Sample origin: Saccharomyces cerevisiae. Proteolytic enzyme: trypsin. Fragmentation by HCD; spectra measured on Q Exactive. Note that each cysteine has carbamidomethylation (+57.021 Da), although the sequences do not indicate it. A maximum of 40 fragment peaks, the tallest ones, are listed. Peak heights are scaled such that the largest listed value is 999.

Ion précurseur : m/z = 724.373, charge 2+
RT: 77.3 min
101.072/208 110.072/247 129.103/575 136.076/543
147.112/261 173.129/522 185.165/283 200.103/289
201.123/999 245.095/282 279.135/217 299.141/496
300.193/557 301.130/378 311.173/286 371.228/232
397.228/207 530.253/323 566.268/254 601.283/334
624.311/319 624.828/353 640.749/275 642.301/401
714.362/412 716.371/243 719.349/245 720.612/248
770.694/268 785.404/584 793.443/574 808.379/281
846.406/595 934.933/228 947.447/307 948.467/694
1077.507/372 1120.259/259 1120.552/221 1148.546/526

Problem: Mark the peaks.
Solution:
- 530.253: y4
- 601.283: y5 +A
- 714.362: y6 +I
- 785.404: y7 +A
- 948.467: y8 +Y
- 1077.507: y9 +E
- 1148.546: y10 +A
- 624.311: y11^2+ +V
- 201.123: b2 +TV
- 300.193: b3 +V
- 371.228: b4 +A
- 566.268: y10-17^2+
- 173.129: a2
- 110.072: immonium H
- 136.076: immonium Y

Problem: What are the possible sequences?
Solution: TVVAEYAIAM[+15.9949]AHR (prob. 0.99)

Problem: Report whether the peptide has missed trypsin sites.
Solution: No missed sites.